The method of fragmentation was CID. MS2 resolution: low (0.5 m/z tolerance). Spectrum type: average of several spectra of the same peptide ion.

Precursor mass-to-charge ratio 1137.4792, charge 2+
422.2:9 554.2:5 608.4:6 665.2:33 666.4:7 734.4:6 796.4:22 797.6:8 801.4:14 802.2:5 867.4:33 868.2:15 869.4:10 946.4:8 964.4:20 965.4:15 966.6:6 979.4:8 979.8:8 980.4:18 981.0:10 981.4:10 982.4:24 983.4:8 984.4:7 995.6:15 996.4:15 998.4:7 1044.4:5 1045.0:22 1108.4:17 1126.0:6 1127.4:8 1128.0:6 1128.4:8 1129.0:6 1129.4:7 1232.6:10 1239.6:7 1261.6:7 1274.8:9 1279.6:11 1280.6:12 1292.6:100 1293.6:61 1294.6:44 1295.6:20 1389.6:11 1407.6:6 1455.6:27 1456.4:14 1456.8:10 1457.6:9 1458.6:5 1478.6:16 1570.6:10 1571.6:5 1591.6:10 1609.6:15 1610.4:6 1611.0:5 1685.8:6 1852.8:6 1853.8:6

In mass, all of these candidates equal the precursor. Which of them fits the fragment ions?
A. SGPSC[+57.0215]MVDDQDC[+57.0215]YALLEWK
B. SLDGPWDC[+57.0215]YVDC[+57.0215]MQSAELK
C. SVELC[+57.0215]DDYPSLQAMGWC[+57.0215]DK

SVELC[+57.0215]DDYPSLQAMGWC[+57.0215]DK, choice C.

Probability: 0.99
Peak annotations: y3 (422.2) | y4 (608.4) | y5 (665.2) | y6 (796.4) | y7 (867.4) | y8 (995.6) | y9 (1108.4) | y11 (1292.6) | y12 (1455.6) | y13 (1570.6) | y14 (1685.8) | y16(2+) (980.4) | y17(2+) (1044.4) | b8 (982.4) | b11 (1279.6) | b12 (1407.6) | b13 (1478.6) | b14 (1609.6) | b16 (1852.8) | b7-H2O (801.4) | b8-H2O (964.4) | b11-H2O (1261.6) | b12-H2O (1389.6) | b14-H2O (1591.6) | y6 isotope (797.6) | b8-H2O isotope (965.4) | b8 isotope (983.4) | y11 isotope (1293.6) | y12 isotope (1456.4) | y13 isotope (1571.6) | b14 isotope (1610.4) | b16 isotope (1853.8)